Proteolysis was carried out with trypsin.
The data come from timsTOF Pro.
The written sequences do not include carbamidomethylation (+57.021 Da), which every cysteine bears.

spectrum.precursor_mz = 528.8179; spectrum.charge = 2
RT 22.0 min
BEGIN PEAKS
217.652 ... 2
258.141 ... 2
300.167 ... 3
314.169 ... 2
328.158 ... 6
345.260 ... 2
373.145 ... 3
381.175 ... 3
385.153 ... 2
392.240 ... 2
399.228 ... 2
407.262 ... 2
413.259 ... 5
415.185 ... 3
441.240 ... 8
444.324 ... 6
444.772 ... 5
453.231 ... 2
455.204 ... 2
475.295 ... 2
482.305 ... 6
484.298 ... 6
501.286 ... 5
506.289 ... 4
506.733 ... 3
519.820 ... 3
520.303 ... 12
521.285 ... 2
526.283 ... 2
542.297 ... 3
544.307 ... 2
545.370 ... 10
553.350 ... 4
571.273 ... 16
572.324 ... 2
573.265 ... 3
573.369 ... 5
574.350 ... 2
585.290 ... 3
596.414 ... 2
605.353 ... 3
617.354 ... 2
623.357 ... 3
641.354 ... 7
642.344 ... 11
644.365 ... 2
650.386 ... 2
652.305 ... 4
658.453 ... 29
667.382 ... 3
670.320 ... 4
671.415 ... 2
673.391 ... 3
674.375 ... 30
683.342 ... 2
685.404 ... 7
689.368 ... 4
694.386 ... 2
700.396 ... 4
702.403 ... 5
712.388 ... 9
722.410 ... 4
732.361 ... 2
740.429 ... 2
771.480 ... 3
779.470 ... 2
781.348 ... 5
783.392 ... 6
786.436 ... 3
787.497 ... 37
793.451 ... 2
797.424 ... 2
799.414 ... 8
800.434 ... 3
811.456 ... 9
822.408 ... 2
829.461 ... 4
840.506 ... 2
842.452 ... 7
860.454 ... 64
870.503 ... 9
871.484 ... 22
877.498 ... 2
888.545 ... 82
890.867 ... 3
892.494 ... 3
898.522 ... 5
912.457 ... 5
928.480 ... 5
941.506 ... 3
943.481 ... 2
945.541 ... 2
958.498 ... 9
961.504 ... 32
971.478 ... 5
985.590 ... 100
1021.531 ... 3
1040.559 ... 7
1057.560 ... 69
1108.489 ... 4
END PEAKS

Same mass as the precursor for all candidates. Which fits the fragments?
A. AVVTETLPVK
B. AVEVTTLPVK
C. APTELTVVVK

Option: C; peptide: APTELTVVVK.

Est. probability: 99%
Ions assigned: b4-H2O = 381.175 | PTEL internal = 441.240 | y4 = 444.324 | y8(2+) = 444.772 | y9-H2O(2+) = 484.298 | prec-H2O(2+) = 519.820 | prec-NH3(2+) = 520.303 | y5 = 545.370 | PTELTV internal = 641.354 | y6 = 658.453 | b7-H2O = 694.386 | b7 = 712.388 | y7 = 787.497 | b8-H2O = 793.451 | b8 = 811.456 | y8 = 888.545 | y9 = 985.590